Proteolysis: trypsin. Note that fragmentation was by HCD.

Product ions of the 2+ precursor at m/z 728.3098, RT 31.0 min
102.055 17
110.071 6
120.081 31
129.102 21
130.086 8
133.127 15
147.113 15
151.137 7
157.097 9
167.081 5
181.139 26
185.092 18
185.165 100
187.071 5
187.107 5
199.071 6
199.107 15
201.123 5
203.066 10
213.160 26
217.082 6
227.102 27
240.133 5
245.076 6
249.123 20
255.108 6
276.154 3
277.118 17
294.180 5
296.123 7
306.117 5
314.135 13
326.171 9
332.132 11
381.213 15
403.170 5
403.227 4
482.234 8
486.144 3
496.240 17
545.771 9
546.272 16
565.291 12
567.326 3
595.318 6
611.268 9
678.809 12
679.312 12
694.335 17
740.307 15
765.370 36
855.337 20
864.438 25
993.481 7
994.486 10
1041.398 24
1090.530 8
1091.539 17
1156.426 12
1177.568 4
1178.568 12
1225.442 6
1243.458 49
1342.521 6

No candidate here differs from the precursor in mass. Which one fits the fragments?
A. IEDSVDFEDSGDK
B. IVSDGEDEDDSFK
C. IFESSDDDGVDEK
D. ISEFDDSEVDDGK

IVSDGEDEDDSFK, choice B. The b and y ions that match come to 2 for A, 12 for B, 3 for C and 3 for D.

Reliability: almost certain, 99%
Ion assignments: y(1) = 147.113 | y(2) = 294.180 | y(3) = 381.213 | y(4) = 496.240 | y(5) = 611.268 | y(6) = 740.307 | y(7) = 855.337 | y(9) = 1041.398 | y(10) = 1156.426 | y(11) = 1243.458 | y(12) = 1342.521 | b(2) = 213.160 | y(1)-H2O = 129.102 | y(1)-NH3 = 130.086 | y(11)-H2O = 1225.442 | a(2) = 185.165 | GE internal = 187.071 | VS internal = 187.107 | SD internal = 203.066 | ED-CO internal = 217.082 | ED internal = 245.076 | immonium E = 102.055 | immonium F = 120.081